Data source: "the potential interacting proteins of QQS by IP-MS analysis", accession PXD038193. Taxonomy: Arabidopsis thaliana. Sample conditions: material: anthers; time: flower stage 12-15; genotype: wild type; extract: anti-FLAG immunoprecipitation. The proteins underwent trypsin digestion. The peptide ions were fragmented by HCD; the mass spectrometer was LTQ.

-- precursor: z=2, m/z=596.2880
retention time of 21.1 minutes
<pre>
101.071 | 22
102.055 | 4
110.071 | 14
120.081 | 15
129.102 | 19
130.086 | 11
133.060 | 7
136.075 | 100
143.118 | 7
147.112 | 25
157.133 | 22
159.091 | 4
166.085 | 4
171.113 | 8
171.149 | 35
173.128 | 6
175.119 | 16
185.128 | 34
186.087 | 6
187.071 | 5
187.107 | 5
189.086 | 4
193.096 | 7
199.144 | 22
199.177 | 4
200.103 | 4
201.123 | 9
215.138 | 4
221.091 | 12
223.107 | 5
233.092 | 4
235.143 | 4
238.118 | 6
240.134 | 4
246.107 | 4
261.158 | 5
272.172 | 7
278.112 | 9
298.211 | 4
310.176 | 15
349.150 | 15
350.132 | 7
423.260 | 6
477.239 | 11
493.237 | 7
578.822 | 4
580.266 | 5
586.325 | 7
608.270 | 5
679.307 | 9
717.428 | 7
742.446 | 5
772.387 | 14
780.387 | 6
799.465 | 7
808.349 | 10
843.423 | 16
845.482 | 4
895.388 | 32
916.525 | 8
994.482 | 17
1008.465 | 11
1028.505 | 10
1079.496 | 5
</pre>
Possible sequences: {"YGQAGEYLYK": "99%"}
Calculated mass: 1190.5608 Da; Precursor mass error: +0.6 ppm; Share of listed intensity explained: 41%; Backbone bonds with an ion: 8 of 9; Observed mass: 1190.561 Da
Annotation:
Imm-Q	101.071
Imm-E	102.055
y(1)-H2O	129.102
y(1)-NH3	130.086
Imm-Y	136.075
y(1)	147.112
a(2)	193.096
b(2)	221.091
y(2)	310.176
b(3)	349.150
int(GEY)	350.132
y(3)	423.260
y(8)-H2O++	477.239
y(4)	586.325
y(6)	772.387
y(7)	843.423
y(9)	1028.505